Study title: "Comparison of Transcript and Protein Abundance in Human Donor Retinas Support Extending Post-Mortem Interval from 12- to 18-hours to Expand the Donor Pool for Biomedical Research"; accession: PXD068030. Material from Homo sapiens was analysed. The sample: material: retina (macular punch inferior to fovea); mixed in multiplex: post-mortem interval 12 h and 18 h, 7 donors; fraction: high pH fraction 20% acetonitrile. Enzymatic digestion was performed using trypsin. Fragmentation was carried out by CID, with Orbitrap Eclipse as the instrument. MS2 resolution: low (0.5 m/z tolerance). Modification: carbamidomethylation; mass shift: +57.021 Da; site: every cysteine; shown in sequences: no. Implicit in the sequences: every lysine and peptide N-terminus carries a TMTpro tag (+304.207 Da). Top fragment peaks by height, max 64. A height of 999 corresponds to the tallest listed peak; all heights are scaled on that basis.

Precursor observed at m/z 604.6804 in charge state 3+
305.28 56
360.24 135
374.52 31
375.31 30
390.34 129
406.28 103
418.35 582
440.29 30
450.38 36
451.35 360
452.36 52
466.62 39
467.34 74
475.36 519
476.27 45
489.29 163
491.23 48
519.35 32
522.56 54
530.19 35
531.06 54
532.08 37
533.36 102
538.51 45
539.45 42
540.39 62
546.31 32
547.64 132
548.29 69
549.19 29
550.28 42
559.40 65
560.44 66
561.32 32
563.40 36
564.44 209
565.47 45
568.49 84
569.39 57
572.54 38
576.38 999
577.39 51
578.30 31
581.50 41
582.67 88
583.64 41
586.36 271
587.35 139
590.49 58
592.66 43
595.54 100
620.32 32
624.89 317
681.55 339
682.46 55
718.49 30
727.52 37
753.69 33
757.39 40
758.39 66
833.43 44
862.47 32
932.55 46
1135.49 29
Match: ELDAEASDILK, confident, 99%
Formula: C67[13C]14H136N14[15N]4O27; Calculated monoisotopic mass: 1811.0173 Da; Mass error: +1.1 ppm; Cleavages seen: 6 of 10; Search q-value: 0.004; Species: Homo sapiens; Precursor neutral mass: 1811.019 Da
Annotation: a1+ 406.28 | y5++ 440.29 | y1+ 451.35 | y1+ 13C 452.36 | a2+ 519.35 | y7++ 540.39 | y2+ 564.44 | y2+ 13C 565.47 | b8++ 568.49 | b9++ 624.89 | b10++ 681.55 | b5+ 862.47 | b8+ 1135.49